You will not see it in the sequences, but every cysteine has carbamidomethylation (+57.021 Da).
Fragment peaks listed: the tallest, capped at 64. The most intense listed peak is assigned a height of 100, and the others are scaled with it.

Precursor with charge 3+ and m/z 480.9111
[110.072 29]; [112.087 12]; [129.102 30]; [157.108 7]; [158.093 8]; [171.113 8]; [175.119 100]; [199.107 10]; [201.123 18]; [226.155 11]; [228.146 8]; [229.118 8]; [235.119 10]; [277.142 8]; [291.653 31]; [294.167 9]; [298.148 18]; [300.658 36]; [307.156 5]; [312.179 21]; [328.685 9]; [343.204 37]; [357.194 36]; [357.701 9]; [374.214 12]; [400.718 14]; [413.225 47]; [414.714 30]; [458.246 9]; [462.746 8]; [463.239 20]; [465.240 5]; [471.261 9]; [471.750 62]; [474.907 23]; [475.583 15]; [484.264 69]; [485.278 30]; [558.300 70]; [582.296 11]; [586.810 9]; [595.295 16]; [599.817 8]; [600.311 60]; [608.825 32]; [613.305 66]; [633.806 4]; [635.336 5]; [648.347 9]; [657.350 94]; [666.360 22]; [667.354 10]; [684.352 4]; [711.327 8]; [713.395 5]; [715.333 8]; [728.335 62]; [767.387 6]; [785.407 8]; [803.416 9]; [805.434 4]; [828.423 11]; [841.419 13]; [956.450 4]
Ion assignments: 175.119 is y(1); 312.179 is y(2); 413.225 is y(3); 484.264 is y(4); 613.305 is y(5); 307.156 is y(5) 2+; 728.335 is y(6); 841.419 is y(7); 956.450 is y(8); 228.146 is b(2); 357.194 is b(3); 485.278 is b(4); 600.311 is b(5); 300.658 is b(5) 2+; 713.395 is b(6); 828.423 is b(7); 414.714 is b(7) 2+; 633.806 is b(11) 2+; 157.108 is y(1)-H2O; 158.093 is y(1)-NH3; 294.167 is y(2)-H2O; 595.295 is y(5)-H2O; 298.148 is y(5)-H2O 2+; 582.296 is b(5)-H2O; 291.653 is b(5)-H2O 2+; 474.907 is precursor-H2O 3+; 201.123 is internal DL-CO; 229.118 is internal DL; 110.072 is imm(H); 112.087 is imm(R-NH3)
Leading candidate: RAEKDLDEATHR, probability 99%
Chemical formula: C58H97N21O22; Monoisotopic mass: 1439.7117 Da; Precursor error: -0.2 ppm; From protein: Ribosome-recycling factor (frr, Q0RDQ6)

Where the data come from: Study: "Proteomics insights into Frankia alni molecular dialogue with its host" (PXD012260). Sample: Frankia alni ACN14a. Sample conditions: strain: ACN14a. Proteolysis: trypsin. Measured on Q Exactive.